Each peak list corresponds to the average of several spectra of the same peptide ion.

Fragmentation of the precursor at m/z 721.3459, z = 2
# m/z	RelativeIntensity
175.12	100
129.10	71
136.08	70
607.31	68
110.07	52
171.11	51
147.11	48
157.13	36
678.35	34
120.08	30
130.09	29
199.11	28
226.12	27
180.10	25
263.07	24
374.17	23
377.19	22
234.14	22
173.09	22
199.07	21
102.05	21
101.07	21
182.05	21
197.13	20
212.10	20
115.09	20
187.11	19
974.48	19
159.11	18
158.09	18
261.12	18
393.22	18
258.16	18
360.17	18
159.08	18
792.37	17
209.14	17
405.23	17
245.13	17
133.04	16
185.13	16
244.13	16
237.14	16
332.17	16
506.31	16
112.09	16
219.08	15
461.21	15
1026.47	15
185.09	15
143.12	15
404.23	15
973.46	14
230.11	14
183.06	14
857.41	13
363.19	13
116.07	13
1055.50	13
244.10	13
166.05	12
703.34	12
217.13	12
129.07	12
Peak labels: {"147.11": "y1 +K", "234.14": "y2 +S", "363.19": "y3 +E", "607.31": "y5 +PF", "678.35": "y6 +A", "857.41": "y7 +Y[Oxidation]", "1055.50": "y9 +PT", "171.11": "b2 +IG", "129.10": "y1-H2O", "130.09": "y1-NH3", "143.12": "a2", "374.17": "PFE internal", "461.21": "PFES internal", "102.05": "Imm-E", "120.08": "Imm-F", "136.08": "Imm-Y"}
Putative peptide: IGTDPTY[Oxidation]APFESK (confidence 99%)
PTMs: oxidation on Y7 | Elemental formula: C65H96N14O23 | Monoisotopic mass: 1440.6773 Da | Matched intensity: 35% | Bonds covered: 8 of 12 | From protein: Histidine-binding periplasmic protein (hisJ, P0AEU0) | Position in protein: 30-42 | Order not fixed by the main ion series: I1-G2, T3-D4, P5-T6, P9-F10

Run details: Sample organism: Escherichia coli. Spectra were acquired by HCD fragmentation.